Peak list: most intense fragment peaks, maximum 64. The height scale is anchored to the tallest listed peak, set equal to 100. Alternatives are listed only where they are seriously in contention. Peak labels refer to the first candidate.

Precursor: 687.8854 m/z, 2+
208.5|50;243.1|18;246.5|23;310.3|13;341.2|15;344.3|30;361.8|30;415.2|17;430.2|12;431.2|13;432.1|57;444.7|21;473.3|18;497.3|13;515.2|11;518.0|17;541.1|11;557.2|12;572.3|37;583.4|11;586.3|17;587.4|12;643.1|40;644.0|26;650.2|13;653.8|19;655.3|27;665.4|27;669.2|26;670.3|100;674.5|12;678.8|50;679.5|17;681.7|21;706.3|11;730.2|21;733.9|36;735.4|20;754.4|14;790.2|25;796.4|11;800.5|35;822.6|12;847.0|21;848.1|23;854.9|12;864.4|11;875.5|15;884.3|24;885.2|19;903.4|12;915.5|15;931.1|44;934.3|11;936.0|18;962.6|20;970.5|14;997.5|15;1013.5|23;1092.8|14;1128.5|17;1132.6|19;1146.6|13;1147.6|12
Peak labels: 246.5 (y2), 733.9 (y6), 847.0 (y7), 678.8 (precursor-18^2)
Shortlist:
* LEGDNLFLNLVK (fairly high)
Formula: C63H103N15O19 | Precursor mass error: +0.6 ppm | Bond coverage: 3 of 11 | Observed mass: 1373.756 Da

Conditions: Species in the dataset: Bathymodiolus thermophilus and Bathymodiolus azoricus. Sample details: material: gill tissue. Protease used: trypsin. Expect fragment mass errors of up to 0.5 m/z.